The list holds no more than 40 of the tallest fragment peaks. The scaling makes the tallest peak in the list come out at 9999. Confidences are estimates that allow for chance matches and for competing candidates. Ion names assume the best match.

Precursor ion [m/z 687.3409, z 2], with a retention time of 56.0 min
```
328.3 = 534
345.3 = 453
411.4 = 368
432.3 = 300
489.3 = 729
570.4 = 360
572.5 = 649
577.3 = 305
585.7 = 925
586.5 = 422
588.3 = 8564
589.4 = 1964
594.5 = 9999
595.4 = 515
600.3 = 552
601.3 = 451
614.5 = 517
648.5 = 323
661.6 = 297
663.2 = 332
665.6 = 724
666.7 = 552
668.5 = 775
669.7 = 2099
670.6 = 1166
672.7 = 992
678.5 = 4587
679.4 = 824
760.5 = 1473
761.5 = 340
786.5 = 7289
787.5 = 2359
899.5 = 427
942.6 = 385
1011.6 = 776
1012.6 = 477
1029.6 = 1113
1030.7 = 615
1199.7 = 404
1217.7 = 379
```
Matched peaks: y4 432.3; y5 +G 489.3; y6 +V 588.3; y8 +GD 760.5; y12 2+ 594.5; b6 614.5; b8 +GD 786.5; b10 +VG 942.6; b13 +SP[+15.9949]G 1199.7; y3-NH3 328.3; y6-H2O 570.4; y9-NH3 899.5; y12-H2O 2+ 585.7; y10 or b11 1029.6; prec-H2O 2+ 678.5; y6 iso1 589.4; y8 iso1 761.5; b8 iso1 787.5
Peptide candidates:
#1 GETGLRGDVGSP[+15.9949]GR - moderate, 70%
#2 other - very weak, 30%
Measured neutral mass: 1372.667 Da

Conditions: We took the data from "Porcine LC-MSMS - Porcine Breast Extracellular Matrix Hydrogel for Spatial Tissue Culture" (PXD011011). The sample was prepared from Sus scrofa domesticus. The sample: material: decellularized breast fatty tissue extracellular matrix. For digestion, trypsin was used. Run on LTQ Orbitrap Elite. The fragment scans are low resolution (about ±0.5 m/z).